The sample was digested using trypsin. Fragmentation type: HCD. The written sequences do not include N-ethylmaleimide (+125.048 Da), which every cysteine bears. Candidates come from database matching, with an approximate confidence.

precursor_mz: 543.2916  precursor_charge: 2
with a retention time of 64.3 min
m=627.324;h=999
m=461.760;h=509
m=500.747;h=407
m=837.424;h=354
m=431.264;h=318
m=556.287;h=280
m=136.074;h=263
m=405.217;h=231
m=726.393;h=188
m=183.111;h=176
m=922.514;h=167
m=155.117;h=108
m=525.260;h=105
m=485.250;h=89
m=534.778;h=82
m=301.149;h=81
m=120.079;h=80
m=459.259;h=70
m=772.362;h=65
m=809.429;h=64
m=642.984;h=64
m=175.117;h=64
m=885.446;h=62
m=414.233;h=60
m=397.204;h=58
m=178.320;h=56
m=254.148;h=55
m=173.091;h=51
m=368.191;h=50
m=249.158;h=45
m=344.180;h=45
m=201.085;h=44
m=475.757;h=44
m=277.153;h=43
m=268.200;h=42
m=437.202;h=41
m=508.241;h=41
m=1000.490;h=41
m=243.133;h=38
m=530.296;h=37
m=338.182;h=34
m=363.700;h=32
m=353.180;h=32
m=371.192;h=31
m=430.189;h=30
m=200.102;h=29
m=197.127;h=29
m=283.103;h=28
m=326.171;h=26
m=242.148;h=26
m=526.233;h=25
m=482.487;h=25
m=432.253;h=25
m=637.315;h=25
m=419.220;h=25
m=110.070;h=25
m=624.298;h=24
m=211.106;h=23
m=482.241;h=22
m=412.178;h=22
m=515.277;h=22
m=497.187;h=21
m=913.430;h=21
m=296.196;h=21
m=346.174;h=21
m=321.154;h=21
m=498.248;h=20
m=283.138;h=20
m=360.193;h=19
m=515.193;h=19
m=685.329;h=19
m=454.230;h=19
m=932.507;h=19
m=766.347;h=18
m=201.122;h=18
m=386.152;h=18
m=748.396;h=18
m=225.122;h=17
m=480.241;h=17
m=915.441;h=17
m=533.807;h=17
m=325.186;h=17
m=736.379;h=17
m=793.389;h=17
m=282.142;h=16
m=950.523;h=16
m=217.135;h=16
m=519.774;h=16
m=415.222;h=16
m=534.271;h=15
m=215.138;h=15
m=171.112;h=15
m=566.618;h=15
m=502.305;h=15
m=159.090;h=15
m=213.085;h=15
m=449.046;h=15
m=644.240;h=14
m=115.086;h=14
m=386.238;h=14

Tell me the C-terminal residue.
Arginine, i.e. R.

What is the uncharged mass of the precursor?
A neutral mass of 1084.569 Da follows from (m/z − 1.00728) × 2.

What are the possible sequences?
  YLT(-18.01)VAAFYR: 0.90

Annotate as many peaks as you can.
imm F	120.079
imm Y	136.074
internal-T(-18.01)V-CO	155.117
internal-VA	171.112
y1	175.117
internal-T(-18.01)V	183.111
internal-LT(-18.01)	197.127
internal-VAA	242.148
a2	249.158
internal-T(-18.01)VA	254.148
b2	277.153
internal-LT(-18.01)V	296.196
y2-NH3	321.154
internal-T(-18.01)VAA	325.186
y2	338.182
b3	360.193
y6(2+)	363.700
y7(2+)	405.217
a4	431.264
b4	459.259
y8(2+)	461.760
y3	485.250
a5	502.305
b5	530.296
prec-NH3(2+)	534.778
y4	556.287
y5	627.324
y6	726.393
b7	748.396
y7	809.429
y8	922.514